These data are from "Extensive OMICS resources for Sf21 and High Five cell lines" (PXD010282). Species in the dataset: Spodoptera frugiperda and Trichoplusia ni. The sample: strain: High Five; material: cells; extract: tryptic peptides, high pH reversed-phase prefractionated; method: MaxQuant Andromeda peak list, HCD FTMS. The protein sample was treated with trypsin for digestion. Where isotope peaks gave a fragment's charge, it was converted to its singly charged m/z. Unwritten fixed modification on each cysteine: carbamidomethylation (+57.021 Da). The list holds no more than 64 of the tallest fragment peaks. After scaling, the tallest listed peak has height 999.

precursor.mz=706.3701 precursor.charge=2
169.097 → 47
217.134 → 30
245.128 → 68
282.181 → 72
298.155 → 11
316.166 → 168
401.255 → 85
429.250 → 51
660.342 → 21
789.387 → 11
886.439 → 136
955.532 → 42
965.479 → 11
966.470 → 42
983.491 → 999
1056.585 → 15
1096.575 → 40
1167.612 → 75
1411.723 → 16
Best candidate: FPALPPENIGNSR (almost certain, 99%)
Calculated mass: 1410.7256 Da
Intensity explained: 96%
Backbone bonds with an ion: 6 of 12
Observed mass: 1410.726 Da
Fragment annotation: 169.097 -> int. PA; 217.134 -> a2+; 245.128 -> b2+; 282.181 -> int. PAL; 298.155 -> b3-H2O+; 316.166 -> b3+; 401.255 -> a4+; 429.250 -> b4+; 660.342 -> y6+; 789.387 -> y7+; 886.439 -> y8+; 965.479 -> y9-H2O+; 966.470 -> y9-NH3+; 983.491 -> y9+; 1096.575 -> y10+; 1167.612 -> y11+